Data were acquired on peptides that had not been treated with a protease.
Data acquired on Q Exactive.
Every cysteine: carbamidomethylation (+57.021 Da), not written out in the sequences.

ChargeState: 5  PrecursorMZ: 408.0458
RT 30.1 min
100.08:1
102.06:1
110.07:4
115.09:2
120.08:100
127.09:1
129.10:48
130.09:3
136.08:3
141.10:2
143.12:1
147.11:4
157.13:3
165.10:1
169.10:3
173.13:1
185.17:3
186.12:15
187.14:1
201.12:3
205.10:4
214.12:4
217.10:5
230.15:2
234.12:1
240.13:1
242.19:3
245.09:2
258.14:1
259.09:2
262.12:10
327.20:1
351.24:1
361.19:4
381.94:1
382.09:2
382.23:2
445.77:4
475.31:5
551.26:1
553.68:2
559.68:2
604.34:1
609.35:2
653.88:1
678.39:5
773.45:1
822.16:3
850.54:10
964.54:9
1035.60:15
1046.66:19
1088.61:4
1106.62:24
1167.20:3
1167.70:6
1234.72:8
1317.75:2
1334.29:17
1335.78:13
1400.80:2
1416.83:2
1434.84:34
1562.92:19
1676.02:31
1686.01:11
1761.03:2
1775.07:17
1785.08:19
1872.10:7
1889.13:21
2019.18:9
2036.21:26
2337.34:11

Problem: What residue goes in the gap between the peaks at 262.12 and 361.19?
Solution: Peak-to-peak difference 99.07; matches valine (V), residue mass 99.07.

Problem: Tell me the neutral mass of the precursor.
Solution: The neutral mass is 2035.193 Da, from (m/z − 1.00728) × 5.

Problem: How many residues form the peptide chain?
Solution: It has 18 residues.

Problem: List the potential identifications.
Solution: FNVLKVTKAAGTKKQFQK - 99%

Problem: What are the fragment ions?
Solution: 147.11 y_1 +K; 678.39 y_5; 964.54 y_8 +GTK; 1035.60 y_9 +A; 1106.62 y_10 +A; 1234.72 y_11 +K; 1335.78 y_12 +T; 1434.84 y_13 +V; 1562.92 y_14 +K; 1676.02 y_15 +L; 1775.07 y_16 +V; 1889.13 y_17 +N; 262.12 b_2 +FN; 361.19 b_3 +V; 129.10 y_1-H2O; 130.09 y_1-NH3; 258.14 y_2-NH3; 1088.61 y_10-H2O; 609.35 y_11-NH3++; 1317.75 y_12-H2O; 1416.83 y_13-H2O; 773.45 y_14-NH3++; 245.09 b_2-NH3; 1872.10 b_17-H2O; 234.12 a_2; 2036.21 prec; 173.13 internal-VT-CO; 186.12 internal-NV-CO; 201.12 internal-VT; 214.12 internal-NV; 230.15 internal-TK; 242.19 internal-LK; 327.20 internal-NVL; 120.08 imm. F

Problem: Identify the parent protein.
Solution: Small ribosomal subunit protein uS17 (Rps11, P62281), residues 140 to 157; the same sequence is also encoded elsewhere (other genes: 1).

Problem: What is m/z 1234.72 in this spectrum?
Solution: For m/z 1234.72, the assignment is y_11: the last 11 residues (KAAGTKKQFQK), charge 1+.

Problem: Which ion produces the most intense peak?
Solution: The identity of the m/z 120.08 peak is imm. F: the immonium ion of phenylalanine.